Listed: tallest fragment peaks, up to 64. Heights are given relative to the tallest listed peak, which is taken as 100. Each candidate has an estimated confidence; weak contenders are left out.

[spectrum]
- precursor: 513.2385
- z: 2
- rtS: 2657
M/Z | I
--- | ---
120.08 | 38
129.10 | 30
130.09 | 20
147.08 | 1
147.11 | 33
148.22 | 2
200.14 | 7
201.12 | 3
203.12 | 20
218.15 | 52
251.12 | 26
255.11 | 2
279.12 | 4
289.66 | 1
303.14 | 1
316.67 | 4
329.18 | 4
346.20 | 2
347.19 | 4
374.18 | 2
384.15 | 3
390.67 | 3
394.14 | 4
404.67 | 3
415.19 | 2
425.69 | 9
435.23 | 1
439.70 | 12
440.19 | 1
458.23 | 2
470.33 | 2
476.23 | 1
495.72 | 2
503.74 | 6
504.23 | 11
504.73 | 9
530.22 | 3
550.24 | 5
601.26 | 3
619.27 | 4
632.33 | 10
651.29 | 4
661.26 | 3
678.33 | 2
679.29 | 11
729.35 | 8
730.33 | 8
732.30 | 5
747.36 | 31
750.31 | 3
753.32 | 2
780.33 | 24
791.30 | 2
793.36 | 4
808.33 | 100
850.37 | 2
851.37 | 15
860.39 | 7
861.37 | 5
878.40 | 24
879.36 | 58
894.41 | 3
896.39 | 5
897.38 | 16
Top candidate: FMDREEAK, probability 99%
Formula: C43H68N12O15S; Theoretical neutral mass: 1024.4648 Da; Error: -2.3 ppm; Backbone bonds with an ion: 7 of 7; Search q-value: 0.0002
Marked peaks: 120.08 F immonium, 129.10 y1-H2O, 130.09 y1-NH3, 147.11 y1, 200.14 y2-H2O, 201.12 y2-NH3, 218.15 y2, 251.12 a2, 279.12 b2, 316.67 y5^2, 329.18 y3-H2O, 347.19 y3, 374.18 y6^2, 394.14 b3, 404.67 b6^2, 415.19 internal-REE, 439.70 y7^2, 458.23 y4-H2O, 476.23 y4, 504.23 precursor-H2O^2, 504.73 precursor-NH3^2, 530.22 internal-DREE, 550.24 b4, 632.33 y5, 651.29 a5, 679.29 b5, 729.35 y6-H2O, 730.33 y6-NH3, 747.36 y6, 780.33 a6, 791.30 b6-NH3, 808.33 b6, 851.37 a7, 860.39 y7-H2O, 878.40 y7, 879.36 b7

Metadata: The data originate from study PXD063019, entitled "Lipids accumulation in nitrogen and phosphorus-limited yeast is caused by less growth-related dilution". The study's record names Yarrowia lipolytica and Rhodotorula toruloides. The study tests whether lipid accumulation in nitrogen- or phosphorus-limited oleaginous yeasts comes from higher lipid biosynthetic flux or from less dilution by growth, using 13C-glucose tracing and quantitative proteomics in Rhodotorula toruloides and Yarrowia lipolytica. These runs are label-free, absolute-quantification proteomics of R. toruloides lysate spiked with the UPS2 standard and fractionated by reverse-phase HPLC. Conditions of this sample: strain: IFO0880; material: cells; method: label-free data-dependent acquisition, Orbitrap Fusion Lumos. Digestion was done with trypsin. Method used for fragmentation: HCD.